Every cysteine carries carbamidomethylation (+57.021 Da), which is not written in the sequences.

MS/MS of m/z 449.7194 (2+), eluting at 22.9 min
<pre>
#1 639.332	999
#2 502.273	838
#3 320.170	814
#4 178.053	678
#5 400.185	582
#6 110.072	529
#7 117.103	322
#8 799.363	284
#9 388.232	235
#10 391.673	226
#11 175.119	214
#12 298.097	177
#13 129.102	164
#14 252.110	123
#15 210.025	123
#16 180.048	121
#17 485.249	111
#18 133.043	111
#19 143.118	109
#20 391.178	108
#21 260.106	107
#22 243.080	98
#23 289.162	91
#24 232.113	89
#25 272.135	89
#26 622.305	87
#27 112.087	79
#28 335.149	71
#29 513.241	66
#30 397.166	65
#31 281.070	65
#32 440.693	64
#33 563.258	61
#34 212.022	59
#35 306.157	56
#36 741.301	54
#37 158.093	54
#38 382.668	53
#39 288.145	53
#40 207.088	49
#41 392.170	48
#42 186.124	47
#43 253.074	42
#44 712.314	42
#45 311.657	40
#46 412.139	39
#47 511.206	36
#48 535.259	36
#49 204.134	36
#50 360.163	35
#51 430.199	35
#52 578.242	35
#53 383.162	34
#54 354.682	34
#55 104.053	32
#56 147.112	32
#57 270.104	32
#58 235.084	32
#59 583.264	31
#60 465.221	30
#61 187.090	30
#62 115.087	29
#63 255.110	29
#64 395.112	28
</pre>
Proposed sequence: VCHNVNR, 0.99
Chemical formula: C35H59N15O11S
Calculated mass: 897.4239 Da
Precursor error: +0.4 ppm
Bonds covered: 6 of 6
Neutral mass: 897.424 Da
Identified fragments:
<pre>
#1 639.332	999 (y5)
#2 502.273	838 (y4)
#3 320.170	814 (y5++)
#4 178.053	678 (unassigned)
#5 400.185	582 (y6++)
#6 110.072	529 (immonium H)
#7 117.103	322 (unassigned)
#8 799.363	284 (y6)
#9 388.232	235 (y3)
#10 391.673	226 (y6-NH3++)
#11 175.119	214 (y1)
#12 298.097	177 (CH internal)
#13 129.102	164 (unassigned)
#14 252.110	123 (HN internal)
#15 210.025	123 (unassigned)
#16 180.048	121 (unassigned)
#17 485.249	111 (y4-NH3)
#18 133.043	111 (immonium C(cam))
#19 143.118	109 (unassigned)
#20 391.178	108 (unassigned)
#21 260.106	107 (b2)
#22 243.080	98 (unassigned)
#23 289.162	91 (y2)
#24 232.113	89 (a2)
#25 272.135	89 (y2-NH3)
#26 622.305	87 (y5-NH3)
#27 112.087	79 (immonium R-NH3)
#28 335.149	71 (unassigned)
#29 513.241	66 (unassigned)
#30 397.166	65 (b3)
#31 281.070	65 (unassigned)
#32 440.693	64 (unassigned)
#33 563.258	61 (unassigned)
#34 212.022	59 (unassigned)
#35 306.157	56 (unassigned)
#36 741.301	54 (unassigned)
#37 158.093	54 (y1-NH3)
#38 382.668	53 (unassigned)
#39 288.145	53 (unassigned)
#40 207.088	49 (unassigned)
#41 392.170	48 (unassigned)
#42 186.124	47 (unassigned)
#43 253.074	42 (unassigned)
#44 712.314	42 (unassigned)
#45 311.657	40 (y5-NH3++)
#46 412.139	39 (CHN internal)
#47 511.206	36 (b4)
#48 535.259	36 (unassigned)
#49 204.134	36 (unassigned)
#50 360.163	35 (unassigned)
#51 430.199	35 (unassigned)
#52 578.242	35 (unassigned)
#53 383.162	34 (unassigned)
#54 354.682	34 (unassigned)
#55 104.053	32 (unassigned)
#56 147.112	32 (unassigned)
#57 270.104	32 (CH-CO internal)
#58 235.084	32 (unassigned)
#59 583.264	31 (unassigned)
#60 465.221	30 (HNVN internal)
#61 187.090	30 (unassigned)
#62 115.087	29 (unassigned)
#63 255.110	29 (unassigned)
#64 395.112	28 (unassigned)
</pre>

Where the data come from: Peptides were generated by digestion with trypsin. Peptides were fragmented with HCD and the spectra were recorded on Q Exactive.